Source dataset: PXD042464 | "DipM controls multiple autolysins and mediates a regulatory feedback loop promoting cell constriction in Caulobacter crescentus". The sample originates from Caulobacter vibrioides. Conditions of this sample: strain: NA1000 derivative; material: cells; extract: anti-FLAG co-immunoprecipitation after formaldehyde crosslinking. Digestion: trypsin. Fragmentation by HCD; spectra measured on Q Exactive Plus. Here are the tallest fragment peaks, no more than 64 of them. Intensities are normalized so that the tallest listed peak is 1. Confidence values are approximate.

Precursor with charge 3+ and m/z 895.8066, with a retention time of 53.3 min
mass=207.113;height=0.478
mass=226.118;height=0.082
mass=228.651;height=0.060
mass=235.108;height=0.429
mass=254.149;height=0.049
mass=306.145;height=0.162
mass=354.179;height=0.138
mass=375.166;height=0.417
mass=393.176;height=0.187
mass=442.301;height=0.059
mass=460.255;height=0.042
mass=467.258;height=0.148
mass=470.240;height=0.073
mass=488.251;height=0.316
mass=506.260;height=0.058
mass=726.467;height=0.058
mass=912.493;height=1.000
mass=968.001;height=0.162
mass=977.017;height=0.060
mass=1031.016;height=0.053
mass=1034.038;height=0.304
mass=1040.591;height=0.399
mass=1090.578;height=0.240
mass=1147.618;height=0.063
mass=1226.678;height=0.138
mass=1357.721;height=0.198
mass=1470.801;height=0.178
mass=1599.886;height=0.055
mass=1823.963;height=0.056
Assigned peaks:
y18^2+: 912.49
a2: 207.11
b2: 235.11
b4-H2O: 375.17
y10: 1040.59
b5-H2O: 488.25
y20^2+: 1034.04
y21^2+: 1090.58
y13: 1357.72
b4: 393.18
y14: 1470.80
b3: 306.15
y19-H2O^2+: 968.00
internal-PQGAI: 467.26
internal-PQGA: 354.18
y12: 1226.68
internal-PQ: 226.12
y19^2+: 977.02
y4: 442.30
b5: 506.26
y6: 726.47
y18: 1823.96
Peptide matches: {"SFASIINEPQGAIMSVGAGEQRPVVK": "confident, 99%"}
Mass error: +0.9 ppm
Intensity explained: 93%
Backbone bonds with an ion: 13 of 25
Species: Caulobacter vibrioides
Measured neutral mass: 2684.398 Da